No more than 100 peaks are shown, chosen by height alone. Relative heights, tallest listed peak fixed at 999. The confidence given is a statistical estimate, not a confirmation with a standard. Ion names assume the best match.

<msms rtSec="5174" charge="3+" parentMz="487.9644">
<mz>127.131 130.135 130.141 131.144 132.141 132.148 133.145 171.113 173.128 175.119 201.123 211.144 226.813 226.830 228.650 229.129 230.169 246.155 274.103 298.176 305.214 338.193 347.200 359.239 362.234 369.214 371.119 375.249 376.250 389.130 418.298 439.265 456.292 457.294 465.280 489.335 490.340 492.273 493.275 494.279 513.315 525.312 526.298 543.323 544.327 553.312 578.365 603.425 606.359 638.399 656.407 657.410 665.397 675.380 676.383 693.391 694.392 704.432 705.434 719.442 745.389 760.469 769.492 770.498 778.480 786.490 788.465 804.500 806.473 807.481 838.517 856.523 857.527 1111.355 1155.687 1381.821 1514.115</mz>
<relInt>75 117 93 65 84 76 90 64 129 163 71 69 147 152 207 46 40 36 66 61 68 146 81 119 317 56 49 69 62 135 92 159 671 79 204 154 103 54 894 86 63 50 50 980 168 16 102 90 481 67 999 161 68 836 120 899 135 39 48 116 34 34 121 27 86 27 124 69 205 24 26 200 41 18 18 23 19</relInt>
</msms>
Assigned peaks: 175.12 y1 +R | 246.16 y2 +A | 359.24 y3 +L | 456.29 y4 +P | 228.65 y4++ | 543.32 y5 +S | 656.41 y6 +L | 769.49 y7 +I | 856.52 y8 +S | 362.23 b1 +[TMTpro]-G | 493.28 b2 +M | 606.36 b3 +I | 693.39 b4 +S | 806.47 b5 +I | 229.13 y2-NH3 | 439.27 y4-NH3 | 525.31 y5-H2O | 526.30 y5-NH3 | 638.40 y6-H2O | 838.52 y8-H2O | 675.38 b4-H2O | 788.47 b5-H2O | 465.28 a2 | 578.37 a3 | 665.40 a4 | 778.48 a5 | 173.13 IS-CO internal | 201.12 IS internal | 211.14 PL internal | 298.18 LSP internal | 369.21 SPLA internal | 305.21 intact tag | 127.13 reporter | 130.14 reporter | 130.14 reporter | 131.14 reporter | 132.14 reporter | 132.15 reporter | 133.15 reporter | 457.29 y4 iso1 | 494.28 b2 iso1 | 544.33 y5 iso1 | 657.41 y6 iso1 | 676.38 b4-H2O iso1 | 694.39 b4 iso1 | 770.50 y7 iso1 | 807.48 b5 iso1 | 857.53 y8 iso1
Shortlist:
#1 [TMTpro]-GMISILSPLAR 99%
Calculated monoisotopic mass: 1460.8710 Da | Matched intensity: 83% | Backbone bonds with an ion: 10 of 10 | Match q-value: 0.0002 | From protein: Transcription elongation factor GreA (greA, Q6ML22) | Protein positions: 122-132 | Species: Bdellovibrio bacteriovorus | Precursor neutral mass: 1460.871 Da | Order not shown by the fragments: none

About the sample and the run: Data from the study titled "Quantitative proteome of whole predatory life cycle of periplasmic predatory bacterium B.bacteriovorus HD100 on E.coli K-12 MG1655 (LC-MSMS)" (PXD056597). In terms of species, the sample is from Bdellovibrio bacteriovorus HD100. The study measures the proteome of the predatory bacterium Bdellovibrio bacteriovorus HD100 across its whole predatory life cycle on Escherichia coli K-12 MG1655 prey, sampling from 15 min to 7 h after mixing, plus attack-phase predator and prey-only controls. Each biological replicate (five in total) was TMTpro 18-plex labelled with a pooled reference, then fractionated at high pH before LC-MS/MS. Conditions of this sample: strain: HD100 and K-12 MG1655; material: cell pellet; genotype: wild type; medium: Ca/HEPES buffer. Peptides were generated by digestion with trypsin. The spectra were recorded on Orbitrap Fusion Lumos.